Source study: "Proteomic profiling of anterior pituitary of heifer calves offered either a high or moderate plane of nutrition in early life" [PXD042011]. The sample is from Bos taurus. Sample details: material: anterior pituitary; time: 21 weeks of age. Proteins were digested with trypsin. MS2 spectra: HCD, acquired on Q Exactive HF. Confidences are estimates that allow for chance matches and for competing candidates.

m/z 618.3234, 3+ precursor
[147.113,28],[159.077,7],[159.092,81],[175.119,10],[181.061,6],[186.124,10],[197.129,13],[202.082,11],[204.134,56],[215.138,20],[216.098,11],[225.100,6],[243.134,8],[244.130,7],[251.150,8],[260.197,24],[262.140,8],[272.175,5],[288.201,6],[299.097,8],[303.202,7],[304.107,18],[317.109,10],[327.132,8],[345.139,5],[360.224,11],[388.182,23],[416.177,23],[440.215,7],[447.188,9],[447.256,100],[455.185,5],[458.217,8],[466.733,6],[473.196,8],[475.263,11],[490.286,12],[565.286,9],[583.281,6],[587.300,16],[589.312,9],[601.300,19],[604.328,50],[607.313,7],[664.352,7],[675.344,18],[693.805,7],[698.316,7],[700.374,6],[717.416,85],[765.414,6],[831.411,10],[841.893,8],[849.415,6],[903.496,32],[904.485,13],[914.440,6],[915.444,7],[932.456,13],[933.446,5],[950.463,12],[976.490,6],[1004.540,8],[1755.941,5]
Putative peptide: ELLHNQNTWLNTELK [very high]
Calculated monoisotopic mass: 1851.9479 Da
Matched intensity: 48%
Backbone bonds with an ion: 9 of 14
Source protein: Nucleoprotein TPR (TPR, A0AAA9T4R9)
Location: 264-278
Precursor neutral mass: 1851.948 Da
Residues the ladder does not order: E1-L2, L3-N5, Q6-N7, T12-E13
Explained peaks:
* 147.113 = y1
* 159.092 = immonium W
* 215.138 = a2
* 216.098 = internal-NT
* 243.134 = b2
* 251.150 = internal-LH
* 260.197 = y2
* 327.132 = internal-NTE-H2O
* 345.139 = internal-NTE
* 466.733 = b8-H2O(2+)
* 475.263 = b4-H2O
* 490.286 = y4
* 587.300 = y5-NH3
* 589.312 = b5-H2O
* 604.328 = y5
* 607.313 = b5
* 717.416 = y6
* 831.411 = b7-H2O
* 849.415 = b7
* 903.496 = y7
* 932.456 = b8-H2O
* 933.446 = b8-NH3
* 950.463 = b8
* 1004.540 = y8